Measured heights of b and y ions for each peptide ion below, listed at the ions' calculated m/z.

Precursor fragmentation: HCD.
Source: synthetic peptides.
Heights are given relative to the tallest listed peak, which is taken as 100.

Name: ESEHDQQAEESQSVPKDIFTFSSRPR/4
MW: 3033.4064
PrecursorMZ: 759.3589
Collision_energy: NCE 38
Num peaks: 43
175.119 10 y(1)
217.082 3 b(2)
272.172 17 y(2)
301.672 2 y(5)^2+
346.124 2 b(3)
363.638 1 b(6)^2+
375.206 3 y(6)^2+
425.730 3 y(7)^2+
427.667 4 b(7)^2+
428.273 2 y(3)
451.914 3 y(11)^3+
463.186 4 b(8)^2+
483.183 7 b(4)
484.265 9 y(12)^3+
499.264 7 y(8)^2+
515.305 3 y(4)
527.707 2 b(9)^2+
555.806 37 y(9)^2+
592.229 2 b(10)^2+
598.210 14 b(5)
602.337 9 y(5)
613.320 23 y(10)^2+
677.367 15 y(11)^2+
725.894 100 y(12)^2+
726.269 15 b(6)
743.290 7 b(13)^2+
749.405 8 y(6)
775.428 10 y(13)^2+
818.944 17 y(14)^2+
850.453 10 y(7)
854.328 16 b(7)
882.973 4 y(15)^2+
925.365 16 b(8)
926.489 7 y(16)^2+
991.010 3 y(17)^2+
997.521 9 y(8)
1054.407 11 b(9)
1091.050 2 y(19)^2+
1110.605 9 y(9)
1183.450 4 b(10)
1225.632 5 y(10)
1270.482 2 b(11)
1450.780 3 y(12)

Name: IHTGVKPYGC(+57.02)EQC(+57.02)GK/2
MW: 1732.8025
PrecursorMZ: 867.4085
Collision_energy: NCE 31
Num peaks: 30
147.113 3 y(1)
204.134 8 y(2)
251.150 65 b(2)
352.198 24 b(3)
364.165 20 y(3)
409.219 10 b(4)
492.223 6 y(4)
508.288 30 b(5)
613.768 6 y(10)^2+
621.266 5 y(5)
621.800 1 b(11)^2+
636.383 15 b(6)
685.830 3 b(12)^2+
691.813 2 y(12)^2+
742.337 37 y(13)^2+
765.845 3 b(13)^2+
794.356 4 b(14)^2+
810.867 40 y(14)^2+
838.318 16 y(7)
896.499 3 b(8)
953.520 1 b(9)
1001.382 5 y(8)
1098.434 100 y(9)
1113.551 2 b(10)
1226.529 32 y(10)
1242.594 6 b(11)
1325.598 5 y(11)
1370.652 7 b(12)
1382.619 21 y(12)
1483.667 33 y(13)

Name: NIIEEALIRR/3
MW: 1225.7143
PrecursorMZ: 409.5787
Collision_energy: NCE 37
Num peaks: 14
175.119 61 y(1)
222.656 3 y(3)^2+
228.134 10 b(2)
279.198 5 y(4)^2+
314.716 42 y(5)^2+
331.220 5 y(2)
379.238 53 y(6)^2+
443.759 96 y(7)^2+
500.301 100 y(8)^2+
556.843 4 y(9)^2+
557.388 6 y(4)
628.425 9 y(5)
757.468 10 y(6)
886.510 9 y(7)